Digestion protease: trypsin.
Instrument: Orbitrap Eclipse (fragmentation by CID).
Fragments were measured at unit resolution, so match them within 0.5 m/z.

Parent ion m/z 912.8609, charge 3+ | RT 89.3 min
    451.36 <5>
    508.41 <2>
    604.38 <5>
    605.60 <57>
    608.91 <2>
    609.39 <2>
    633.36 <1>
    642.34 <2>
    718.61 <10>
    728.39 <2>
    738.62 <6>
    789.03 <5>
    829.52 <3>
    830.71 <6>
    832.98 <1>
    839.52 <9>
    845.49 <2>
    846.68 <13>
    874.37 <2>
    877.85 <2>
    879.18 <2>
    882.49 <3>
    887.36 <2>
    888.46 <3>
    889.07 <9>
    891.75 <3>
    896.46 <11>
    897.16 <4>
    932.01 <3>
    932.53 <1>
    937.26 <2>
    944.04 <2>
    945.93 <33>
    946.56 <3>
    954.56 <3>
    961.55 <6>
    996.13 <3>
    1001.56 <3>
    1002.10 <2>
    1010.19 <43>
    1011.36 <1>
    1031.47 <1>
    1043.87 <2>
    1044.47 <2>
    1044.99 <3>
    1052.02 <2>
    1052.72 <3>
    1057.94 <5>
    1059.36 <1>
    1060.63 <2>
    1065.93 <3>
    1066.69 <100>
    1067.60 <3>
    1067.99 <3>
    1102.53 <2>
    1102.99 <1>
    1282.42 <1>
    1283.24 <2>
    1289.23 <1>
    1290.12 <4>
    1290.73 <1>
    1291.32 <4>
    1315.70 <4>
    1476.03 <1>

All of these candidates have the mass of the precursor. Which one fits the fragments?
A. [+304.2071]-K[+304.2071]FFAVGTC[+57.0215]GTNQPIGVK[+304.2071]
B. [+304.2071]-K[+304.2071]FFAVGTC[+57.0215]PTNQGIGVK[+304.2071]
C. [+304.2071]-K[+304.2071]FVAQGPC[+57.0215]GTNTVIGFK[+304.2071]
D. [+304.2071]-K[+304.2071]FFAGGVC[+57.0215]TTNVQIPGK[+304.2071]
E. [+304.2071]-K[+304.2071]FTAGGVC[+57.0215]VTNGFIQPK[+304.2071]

D, sequence [+304.2071]-K[+304.2071]FFAGGVC[+57.0215]TTNVQIPGK[+304.2071]. Compare the matched b and y ions: 10 for A, 5 for B, 2 for C, 18 for D and 4 for E.

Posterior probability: 0.99
Interpreted peaks:
451.36 y1
605.60 y3
718.61 y4
738.62 b8^2
789.03 b9^2
830.71 b10-18^2
839.52 b10^2
846.68 y5
896.46 b11^2
937.26 b12-18^2
945.93 y6 or b12^2
1010.19 b13^2
1066.69 b14^2